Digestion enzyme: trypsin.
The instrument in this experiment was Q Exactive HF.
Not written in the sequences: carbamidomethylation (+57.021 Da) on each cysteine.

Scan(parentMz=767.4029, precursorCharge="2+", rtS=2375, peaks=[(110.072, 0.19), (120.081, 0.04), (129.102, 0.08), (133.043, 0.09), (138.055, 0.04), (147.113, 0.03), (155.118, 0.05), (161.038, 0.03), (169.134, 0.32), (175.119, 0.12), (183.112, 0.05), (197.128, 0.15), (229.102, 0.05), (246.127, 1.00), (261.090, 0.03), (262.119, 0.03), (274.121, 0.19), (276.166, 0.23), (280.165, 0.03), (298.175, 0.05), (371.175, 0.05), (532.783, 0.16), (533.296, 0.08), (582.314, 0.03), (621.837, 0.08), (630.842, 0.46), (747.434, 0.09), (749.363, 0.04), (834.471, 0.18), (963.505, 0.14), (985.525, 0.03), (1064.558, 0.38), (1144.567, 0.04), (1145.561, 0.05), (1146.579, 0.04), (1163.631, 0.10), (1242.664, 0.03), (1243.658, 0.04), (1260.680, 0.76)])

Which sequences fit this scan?
CLPVTESTLKETR 0.99

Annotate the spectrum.
y1 175.119; y2 276.166; y6 747.434; y7 834.471; y8 963.505; y9 1064.558; y9^2 532.783; y10 1163.631; y10^2 582.314; y11 1260.680; y11^2 630.842; b2 274.121; b3 371.175; y11-H2O 1242.664; y11-NH3 1243.658; y11-H2O^2 621.837; a1 133.043; a2 246.127; int(PV-CO) 169.134; int(PV) 197.128; int(PVT-H2O) 280.165; int(PVT) 298.175